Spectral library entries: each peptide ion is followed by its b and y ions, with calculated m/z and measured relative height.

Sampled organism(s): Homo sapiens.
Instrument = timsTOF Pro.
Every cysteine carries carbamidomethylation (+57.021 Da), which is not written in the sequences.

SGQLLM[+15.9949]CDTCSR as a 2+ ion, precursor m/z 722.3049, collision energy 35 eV
[
262.151, Intensität 59 [y2]
273.119, Intensität 60 [b3]
386.203, Intensität 56 [b4]
422.182, Intensität 92 [y3]
499.287, Intensität 38 [b5]
523.229, Intensität 58 [y4]
638.256, Intensität 54 [y5]
646.323, Intensität 41 [b6]
798.287, Intensität 100 [y6]
921.380, Intensität 45 [b8]
945.322, Intensität 63 [y7]
1058.406, Intensität 51 [y8]
1171.490, Intensität 27 [y9]
]

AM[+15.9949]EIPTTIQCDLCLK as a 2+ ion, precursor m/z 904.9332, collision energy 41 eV
[
219.080, Intensität 20 [b2]
260.197, Intensität 28 [y2]
348.122, Intensität 100 [b3]
420.228, Intensität 41 [y3]
461.206, Intensität 85 [b4]
533.312, Intensität 14 [y4]
648.339, Intensität 9 [y5]
760.355, Intensität 5 [b7]
808.369, Intensität 14 [y6]
873.439, Intensität 9 [b8]
936.428, Intensität 24 [y7]
1001.497, Intensität 13 [b9]
1049.512, Intensität 17 [y8]
1150.559, Intensität 18 [y9]
1161.528, Intensität 13 [b10]
1251.607, Intensität 13 [y10]
1348.660, Intensität 21 [y11]
1461.744, Intensität 7 [y12]
]

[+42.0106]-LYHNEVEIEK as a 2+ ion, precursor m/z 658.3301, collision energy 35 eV
[
276.155, Intensität 25 [y2]
319.165, Intensität 13 [b2]
389.239, Intensität 72 [y3]
456.224, Intensität 27 [b3]
518.282, Intensität 40 [y4]
570.267, Intensität 30 [b4]
617.350, Intensität 33 [y5]
699.310, Intensität 61 [b5]
746.393, Intensität 25 [y6]
798.378, Intensität 48 [b6]
860.436, Intensität 84 [y7]
927.421, Intensität 23 [b7]
997.495, Intensität 100 [y8]
1040.505, Intensität 22 [b8]
1160.558, Intensität 36 [y9]
1169.547, Intensität 16 [b9]
]

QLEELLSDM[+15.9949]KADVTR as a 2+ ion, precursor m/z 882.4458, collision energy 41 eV
[
242.150, Intensität 46 [b2]
276.167, Intensität 47 [y2]
371.193, Intensität 17 [b3]
375.235, Intensität 41 [y3]
490.262, Intensität 9 [y4]
500.235, Intensität 100 [b4]
561.299, Intensität 41 [y5]
613.319, Intensität 66 [b5]
689.394, Intensität 54 [y6]
726.403, Intensität 34 [b6]
813.435, Intensität 17 [b7]
836.429, Intensität 62 [y7]
928.462, Intensität 34 [b8]
951.456, Intensität 17 [y8]
1038.488, Intensität 65 [y9]
1151.573, Intensität 34 [y10]
1264.657, Intensität 6 [y11]
1274.630, Intensität 6 [b11]
1393.699, Intensität 13 [y12]
1522.742, Intensität 73 [y13]
]

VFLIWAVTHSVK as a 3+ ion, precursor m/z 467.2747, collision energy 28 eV
[
246.181, Intensität 46 [y2]
247.144, Intensität 75 [b2]
333.213, Intensität 34 [y3]
360.228, Intensität 41 [b3]
464.256, Intensität 100 [y8(2+)]
470.272, Intensität 22 [y4]
520.798, Intensität 60 [y9(2+)]
571.320, Intensität 50 [y5]
577.340, Intensität 60 [y10(2+)]
670.388, Intensität 32 [y6]
730.429, Intensität 10 [b6]
741.425, Intensität 72 [y7]
927.505, Intensität 47 [y8]
]

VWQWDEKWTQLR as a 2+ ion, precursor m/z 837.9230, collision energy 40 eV
[
286.155, Intensität 63 [b2]
288.203, Intensität 36 [y2]
414.214, Intensität 39 [b3]
416.262, Intensität 29 [y3]
517.309, Intensität 53 [y4]
600.293, Intensität 30 [b4]
703.389, Intensität 100 [y5]
715.320, Intensität 25 [b5]
831.484, Intensität 28 [y6]
844.362, Intensität 10 [b6]
960.526, Intensität 19 [y7]
972.457, Intensität 13 [b7]
1075.553, Intensität 23 [y8]
1158.537, Intensität 11 [b8]
1259.584, Intensität 27 [b9]
1261.632, Intensität 24 [y9]
1389.691, Intensität 28 [y10]
]

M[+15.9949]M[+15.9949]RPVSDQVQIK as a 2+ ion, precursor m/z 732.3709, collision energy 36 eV
[
260.197, Intensität 100 [y2]
388.255, Intensität 70 [y3]
451.179, Intensität 87 [b3]
487.324, Intensität 69 [y4]
615.382, Intensität 74 [y5]
647.300, Intensität 60 [b5]
730.409, Intensität 31 [y6]
817.441, Intensität 30 [y7]
849.359, Intensität 61 [b7]
977.418, Intensität 44 [b8]
1013.563, Intensität 40 [y9]
1076.486, Intensität 16 [b9]
1204.545, Intensität 66 [b10]
]

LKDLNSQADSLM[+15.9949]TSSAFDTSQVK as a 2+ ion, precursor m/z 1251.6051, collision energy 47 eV
[
357.213, Intensität 100 [b3]
461.272, Intensität 53 [y4]
562.320, Intensität 71 [y5]
584.340, Intensität 70 [b5]
677.346, Intensität 69 [y6]
799.431, Intensität 13 [b7]
824.415, Intensität 84 [y7]
982.484, Intensität 16 [y9]
985.495, Intensität 64 [b9]
1072.527, Intensität 47 [b10]
1170.564, Intensität 65 [y11]
1433.694, Intensität 13 [b13]
1517.715, Intensität 88 [y14]
]

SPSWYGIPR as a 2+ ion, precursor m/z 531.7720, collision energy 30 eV
[
272.124, Intensität 6 [b3]
272.172, Intensität 16 [y2]
385.256, Intensität 9 [y3]
442.277, Intensität 44 [y4]
458.203, Intensität 6 [b4]
605.341, Intensität 100 [y5]
621.267, Intensität 4 [b5]
678.288, Intensität 5 [b6]
791.372, Intensität 3 [b7]
791.420, Intensität 42 [y6]
878.452, Intensität 65 [y7]
888.425, Intensität 6 [b8]
975.505, Intensität 9 [y8]
]

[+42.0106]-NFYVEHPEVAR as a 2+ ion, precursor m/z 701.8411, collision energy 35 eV
[
246.156, Intensität 22 [y2]
304.129, Intensität 49 [b2]
345.224, Intensität 19 [y3]
467.193, Intensität 42 [b3]
474.267, Intensität 15 [y4]
566.261, Intensität 15 [b4]
571.320, Intensität 100 [y5]
695.304, Intensität 19 [b5]
708.379, Intensität 48 [y6]
832.362, Intensität 15 [b6]
837.421, Intensität 36 [y7]
936.490, Intensität 45 [y8]
1058.458, Intensität 24 [b8]
1099.553, Intensität 9 [y9]
1157.526, Intensität 10 [b9]
1246.621, Intensität 9 [y10]
]

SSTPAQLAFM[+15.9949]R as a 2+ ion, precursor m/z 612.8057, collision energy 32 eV
[
322.154, Intensität 55 [y2]
469.223, Intensität 64 [y3]
540.260, Intensität 59 [y4]
572.267, Intensität 44 [b6]
653.344, Intensität 100 [y5]
781.403, Intensität 68 [y6]
852.440, Intensität 79 [y7]
949.492, Intensität 45 [y8]
1050.492, Intensität 42 [b10]
1050.540, Intensität 64 [y9]
]

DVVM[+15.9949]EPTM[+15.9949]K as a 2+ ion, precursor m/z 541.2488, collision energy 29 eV
[
215.103, Intensität 68 [b2]
294.148, Intensität 32 [y2]
314.171, Intensität 47 [b3]
395.196, Intensität 73 [y3]
492.249, Intensität 61 [y4]
590.249, Intensität 66 [b5]
621.291, Intensität 25 [y5]
768.327, Intensität 100 [y6]
867.395, Intensität 33 [y7]
]

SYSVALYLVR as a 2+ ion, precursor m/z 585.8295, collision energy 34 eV
[
251.103, Intensität 76 [b2]
338.135, Intensität 57 [b3]
387.271, Intensität 50 [y3]
437.203, Intensität 44 [b4]
550.335, Intensität 38 [y4]
663.419, Intensität 100 [y5]
734.456, Intensität 48 [y6]
833.524, Intensität 41 [y7]
920.556, Intensität 46 [y8]
]

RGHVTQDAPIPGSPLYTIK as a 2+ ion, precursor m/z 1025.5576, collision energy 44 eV
[
361.245, Intensität 92 [y3]
524.308, Intensität 100 [y4]
734.445, Intensität 36 [y6]
794.390, Intensität 42 [b7]
865.427, Intensität 37 [b8]
962.480, Intensität 55 [b9]
975.551, Intensität 22 [y9]
1075.564, Intensität 76 [b10]
1172.617, Intensität 22 [b11]
1185.688, Intensität 38 [y11]
1316.671, Intensität 72 [b13]
]